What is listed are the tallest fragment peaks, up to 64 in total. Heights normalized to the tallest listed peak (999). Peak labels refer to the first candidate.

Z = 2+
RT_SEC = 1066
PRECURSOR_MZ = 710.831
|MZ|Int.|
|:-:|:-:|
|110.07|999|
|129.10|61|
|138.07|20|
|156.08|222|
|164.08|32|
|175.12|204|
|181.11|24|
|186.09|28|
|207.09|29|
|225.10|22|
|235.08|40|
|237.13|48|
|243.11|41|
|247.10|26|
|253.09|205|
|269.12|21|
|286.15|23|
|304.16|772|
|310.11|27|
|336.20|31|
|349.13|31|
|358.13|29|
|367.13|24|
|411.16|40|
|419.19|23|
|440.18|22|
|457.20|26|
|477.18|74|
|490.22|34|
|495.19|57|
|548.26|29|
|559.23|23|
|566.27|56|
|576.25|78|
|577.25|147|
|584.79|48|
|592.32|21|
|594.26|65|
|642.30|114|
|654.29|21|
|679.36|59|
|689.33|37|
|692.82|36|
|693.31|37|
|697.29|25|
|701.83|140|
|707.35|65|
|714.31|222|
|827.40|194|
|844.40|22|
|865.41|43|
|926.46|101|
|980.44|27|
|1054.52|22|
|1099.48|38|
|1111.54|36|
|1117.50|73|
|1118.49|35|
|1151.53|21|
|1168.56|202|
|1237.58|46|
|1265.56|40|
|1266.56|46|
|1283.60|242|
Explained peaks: imm H (110.07), y1 (175.12), internal-GQ (186.09), a2 (225.10), b2-H2O (235.08), internal-GGQ (243.11), b2 (253.09), y2-H2O (286.15), y2 (304.16), b3 (310.11), b4-H2O (349.13), internal-N[Deamidated]GGQ (358.13), b4 (367.13), internal-HSAD (411.16), y3 (419.19), b5-H2O (477.18), y4 (490.22), b5 (495.19), a6 (566.27), b6-H2O (576.25), y5 (577.25), y11++ (584.79), b6 (594.26), y12++ (642.30), b7-H2O (689.33), y6-NH3 (697.29), precursor-H2O++ (701.83), b7 (707.35), y6 (714.31), y7 (827.40), b8 (844.40), y8 (926.46), y9 (1054.52), b11-H2O (1099.48), y10 (1111.54), b11 (1117.50), y11-NH3 (1151.53), y11 (1168.56), y12-NH3 (1266.56), y12 (1283.60)
Leading candidate: HN[Deamidated]GGQVIHSADER
ID confidence: 99%
Next best: n/a
Mods: deamidation on N2
Elemental formula: C57H89N21O22
Calculated monoisotopic mass: 1419.6491 Da
Matched intensity: 83%
Protein match: N-methyl-L-tryptophan oxidase (solA, P58523)
Organism: Escherichia coli
Measured neutral mass: 1419.647 Da
Order not shown by the fragments: none

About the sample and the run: The origin of the sample is Escherichia coli. The sample was digested using trypsin. Note that the data were acquired on Q Exactive with HCD fragmentation.